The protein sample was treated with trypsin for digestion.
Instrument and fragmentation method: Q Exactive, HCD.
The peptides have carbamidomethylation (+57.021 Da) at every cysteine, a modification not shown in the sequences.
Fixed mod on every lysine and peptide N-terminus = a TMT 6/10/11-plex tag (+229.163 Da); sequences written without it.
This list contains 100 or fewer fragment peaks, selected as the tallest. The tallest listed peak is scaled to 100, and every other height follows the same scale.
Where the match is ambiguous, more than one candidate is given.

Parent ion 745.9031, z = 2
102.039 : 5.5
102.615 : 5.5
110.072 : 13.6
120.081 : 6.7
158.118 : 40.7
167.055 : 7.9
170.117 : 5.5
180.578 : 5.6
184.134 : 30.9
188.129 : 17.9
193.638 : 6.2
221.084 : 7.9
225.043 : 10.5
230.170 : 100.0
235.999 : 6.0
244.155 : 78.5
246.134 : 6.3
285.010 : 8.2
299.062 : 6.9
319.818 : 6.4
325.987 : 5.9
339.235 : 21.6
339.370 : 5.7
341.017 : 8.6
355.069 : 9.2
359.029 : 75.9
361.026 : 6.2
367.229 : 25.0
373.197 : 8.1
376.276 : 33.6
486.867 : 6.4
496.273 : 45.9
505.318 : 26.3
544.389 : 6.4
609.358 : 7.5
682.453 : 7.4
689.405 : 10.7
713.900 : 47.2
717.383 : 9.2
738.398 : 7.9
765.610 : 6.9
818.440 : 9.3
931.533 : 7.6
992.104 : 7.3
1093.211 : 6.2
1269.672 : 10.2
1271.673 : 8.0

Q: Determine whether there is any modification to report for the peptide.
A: Yes, it carries oxidation on M5.

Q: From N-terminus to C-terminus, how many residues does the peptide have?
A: Residues: 8.

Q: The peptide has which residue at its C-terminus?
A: K (lysine).

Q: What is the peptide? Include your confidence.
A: HEIEM[Oxidation]TEK, probability 99%

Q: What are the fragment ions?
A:
230.17  cleaved tag
713.90  p-CH4SO(2+)
496.27  b(2)
376.28  y(1)
505.32  y(2)
367.23  b(1)
339.24  a(1)
110.07  immonium H
689.41  y(4)-CH4SO
738.40  b(4)
931.53  y(6)-CH4SO
609.36  b(3)